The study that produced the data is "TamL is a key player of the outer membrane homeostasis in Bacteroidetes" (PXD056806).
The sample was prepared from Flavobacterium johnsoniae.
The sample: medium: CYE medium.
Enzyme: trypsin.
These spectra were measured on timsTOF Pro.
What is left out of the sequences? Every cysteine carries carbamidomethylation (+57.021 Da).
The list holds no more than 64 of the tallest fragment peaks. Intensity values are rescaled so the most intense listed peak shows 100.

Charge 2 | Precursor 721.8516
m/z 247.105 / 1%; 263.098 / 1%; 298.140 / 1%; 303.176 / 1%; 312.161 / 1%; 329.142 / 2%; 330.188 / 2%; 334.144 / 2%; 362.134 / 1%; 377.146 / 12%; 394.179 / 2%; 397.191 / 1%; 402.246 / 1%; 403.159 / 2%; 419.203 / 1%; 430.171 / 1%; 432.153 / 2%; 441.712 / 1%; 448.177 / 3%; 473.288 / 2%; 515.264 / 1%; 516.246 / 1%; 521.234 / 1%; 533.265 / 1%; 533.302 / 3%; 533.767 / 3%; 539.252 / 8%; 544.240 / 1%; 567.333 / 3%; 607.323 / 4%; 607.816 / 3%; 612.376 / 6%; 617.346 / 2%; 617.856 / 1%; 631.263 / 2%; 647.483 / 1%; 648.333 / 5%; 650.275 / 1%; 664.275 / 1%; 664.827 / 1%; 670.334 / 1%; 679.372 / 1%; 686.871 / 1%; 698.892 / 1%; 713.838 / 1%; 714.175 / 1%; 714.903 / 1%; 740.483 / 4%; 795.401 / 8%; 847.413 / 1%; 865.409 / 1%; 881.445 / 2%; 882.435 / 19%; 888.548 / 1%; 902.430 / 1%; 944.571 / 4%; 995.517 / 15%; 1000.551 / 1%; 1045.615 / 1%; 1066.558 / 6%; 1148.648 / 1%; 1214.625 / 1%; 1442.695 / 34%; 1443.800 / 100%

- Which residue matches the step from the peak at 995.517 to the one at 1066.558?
  Delta = 71.041; match: alanine (A) (residue mass 71.037).

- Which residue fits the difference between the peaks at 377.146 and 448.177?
  The observed gap, 71.031, agrees with the residue mass of alanine (A), 71.037.

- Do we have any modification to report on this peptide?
  Yes (deamidation on N8).

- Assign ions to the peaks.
  377.146 b3; 430.171 b4-H2O; 441.712 y7 2+; 448.177 b4; 533.302 y4; 544.240 b5-NH3; 607.323 y10 2+; 631.263 b6-NH3; 648.333 y5; 664.827 y11 2+; 795.401 y6; 865.409 y7-NH3; 882.435 y7; 995.517 y8; 1066.558 y9; 1442.695 parent

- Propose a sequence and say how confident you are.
  NDFALSFN(deam)ETKR [firm]

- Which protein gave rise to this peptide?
  Iron complex outermembrane recepter protein (SAMN05444388_101451, A0A1M5GK54), residues 765 to 776.

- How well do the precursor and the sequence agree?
  The deviation from the calculated m/z of 721.8492 is +3.4 ppm.

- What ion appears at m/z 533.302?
  At m/z 533.302 the ion is y4, which denotes the last 4 residues (ETKR), charge 1+.